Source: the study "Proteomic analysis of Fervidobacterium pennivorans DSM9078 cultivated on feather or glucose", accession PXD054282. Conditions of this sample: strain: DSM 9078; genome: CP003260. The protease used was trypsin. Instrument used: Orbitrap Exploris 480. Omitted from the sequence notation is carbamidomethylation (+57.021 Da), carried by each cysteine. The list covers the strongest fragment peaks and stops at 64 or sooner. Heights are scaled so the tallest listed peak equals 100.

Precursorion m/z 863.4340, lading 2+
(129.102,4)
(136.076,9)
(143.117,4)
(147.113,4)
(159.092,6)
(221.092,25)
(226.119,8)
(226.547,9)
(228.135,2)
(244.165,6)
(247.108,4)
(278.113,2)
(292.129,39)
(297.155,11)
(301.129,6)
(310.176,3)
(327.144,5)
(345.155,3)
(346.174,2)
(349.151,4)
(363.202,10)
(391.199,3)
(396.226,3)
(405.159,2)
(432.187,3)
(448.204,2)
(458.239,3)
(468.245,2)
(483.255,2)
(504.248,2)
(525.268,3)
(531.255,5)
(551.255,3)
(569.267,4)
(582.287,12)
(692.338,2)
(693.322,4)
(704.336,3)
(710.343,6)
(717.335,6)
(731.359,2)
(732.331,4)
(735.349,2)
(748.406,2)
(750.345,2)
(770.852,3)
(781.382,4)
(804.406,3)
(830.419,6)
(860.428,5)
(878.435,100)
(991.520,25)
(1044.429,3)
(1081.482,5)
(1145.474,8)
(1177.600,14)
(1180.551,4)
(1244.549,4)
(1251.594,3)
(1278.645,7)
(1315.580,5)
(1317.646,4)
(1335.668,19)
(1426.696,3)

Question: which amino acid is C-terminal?
That is lysine (K).

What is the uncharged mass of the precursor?
Take the m/z, subtract 1.00728, multiply what remains by 2, and you get 1724.853 Da.

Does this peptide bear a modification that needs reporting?
No, there is none to report.

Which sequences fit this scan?
YGAVGTWLPAQGGSAYK
Probability: 0.99

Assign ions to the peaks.
ion	m/z
y(1)	147.11
y(2)	310.18
y(4)	468.25
y(5)	525.27
y(6)	582.29
y(7)	710.34
y(8)	781.38
y(9)	878.44
y(10)	991.52
y(11)	1177.60
y(12)	1278.65
y(13)	1335.67
b(2)	221.09
b(3)	292.13
b(4)	391.20
b(7)	735.35
y(1)-H2O	129.10
y(3)-H2O	363.20
y(7)-H2O	692.34
y(7)-NH3	693.32
y(9)-H2O	860.43
y(13)-H2O	1317.65
b(6)-H2O	531.26
b(7)-H2O	717.34
b(8)-H2O	830.42
internal GAV	228.14
internal PAQ	297.16
internal GTW-H2O	327.14
internal GTW	345.16
internal GTWL	458.24
imm(Y)	136.08
imm(W)	159.09